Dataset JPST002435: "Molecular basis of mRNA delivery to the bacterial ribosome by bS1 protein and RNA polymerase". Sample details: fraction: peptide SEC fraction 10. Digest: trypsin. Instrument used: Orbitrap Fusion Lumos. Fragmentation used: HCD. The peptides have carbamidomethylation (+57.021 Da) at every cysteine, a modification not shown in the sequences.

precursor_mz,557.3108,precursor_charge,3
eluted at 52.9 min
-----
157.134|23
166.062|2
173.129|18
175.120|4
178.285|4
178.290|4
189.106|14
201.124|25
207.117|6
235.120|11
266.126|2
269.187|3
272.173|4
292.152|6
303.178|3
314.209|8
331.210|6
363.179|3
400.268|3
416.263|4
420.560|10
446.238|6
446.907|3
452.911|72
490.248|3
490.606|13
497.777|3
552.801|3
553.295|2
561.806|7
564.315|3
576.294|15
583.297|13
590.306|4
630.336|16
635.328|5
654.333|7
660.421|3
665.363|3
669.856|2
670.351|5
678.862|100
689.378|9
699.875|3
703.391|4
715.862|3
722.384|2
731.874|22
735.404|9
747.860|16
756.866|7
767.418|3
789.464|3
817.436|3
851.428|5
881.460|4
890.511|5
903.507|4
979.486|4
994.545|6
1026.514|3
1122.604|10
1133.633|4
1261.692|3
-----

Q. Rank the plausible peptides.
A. SLIPHQLNIAHDVGR, almost certain, 99%

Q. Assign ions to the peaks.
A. y1 at 175.12; y3 at 331.21; y4 at 446.24; y5 at 583.30; y5 2+ at 292.15; y6 at 654.33; y7 at 767.42; y8 at 881.46; y9 at 994.55; y9 2+ at 497.78; y10 at 1122.60; y10 2+ at 561.81; y11 2+ at 630.34; y12 2+ at 678.86; y12 3+ at 452.91; y13 2+ at 735.40; y13 3+ at 490.61; b2 at 201.12; b3 at 314.21; b7 at 789.46; b8 at 903.51; y10-H2O 2+ at 552.80; y10-NH3 2+ at 553.30; y12-H2O 2+ at 669.86; a2 at 173.13; internal PH at 235.12; internal HQ at 266.13; internal PHQ at 363.18; internal PHQLN at 590.31; internal PHQLNI at 703.39